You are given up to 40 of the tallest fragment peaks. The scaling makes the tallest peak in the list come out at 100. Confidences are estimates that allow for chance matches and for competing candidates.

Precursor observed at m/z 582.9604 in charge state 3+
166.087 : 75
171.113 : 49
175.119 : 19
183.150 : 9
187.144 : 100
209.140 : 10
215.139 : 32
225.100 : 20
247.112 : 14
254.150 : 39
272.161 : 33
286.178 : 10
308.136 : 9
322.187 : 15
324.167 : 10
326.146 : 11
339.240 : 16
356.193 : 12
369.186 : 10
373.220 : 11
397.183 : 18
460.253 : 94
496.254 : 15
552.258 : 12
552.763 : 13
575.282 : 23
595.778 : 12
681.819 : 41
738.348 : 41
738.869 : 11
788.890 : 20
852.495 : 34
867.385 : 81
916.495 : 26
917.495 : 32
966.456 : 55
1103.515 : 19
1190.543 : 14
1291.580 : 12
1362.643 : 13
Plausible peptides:
* GITIATSHVEYDSPTR [0.99]
Modified residues: none | Theoretical neutral mass: 1745.8584 Da | Matched intensity: 75% | Bonds covered: 13 of 15 | Precursor neutral mass: 1745.859 Da | Stretches of unproven order: G1-I2, P14-T15
Fragment ions:
mz,ion
171.113,b(2)
175.119,y(1)
187.144,internal IT-CO
215.139,internal IT
225.100,internal SH
254.150,b(3)-H2O
272.161,b(3)
286.178,internal TIA
308.136,internal TSH-H2O
324.167,internal SHV
326.146,internal TSH
356.193,y(3)-NH3
373.220,y(3)
397.183,internal ATSH
460.253,y(4)
552.258,y(9)^2
552.763,y(9)^2 isotope
575.282,y(5)
595.778,y(10)^2
681.819,y(12)^2
738.348,y(6)
788.890,y(14)^2
867.385,y(7)
966.456,y(8)
1103.515,y(9)
1190.543,y(10)
1291.580,y(11)
1362.643,y(12)

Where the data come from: The enzyme used for digestion was trypsin. Measurements were performed with Q Exactive as the instrument.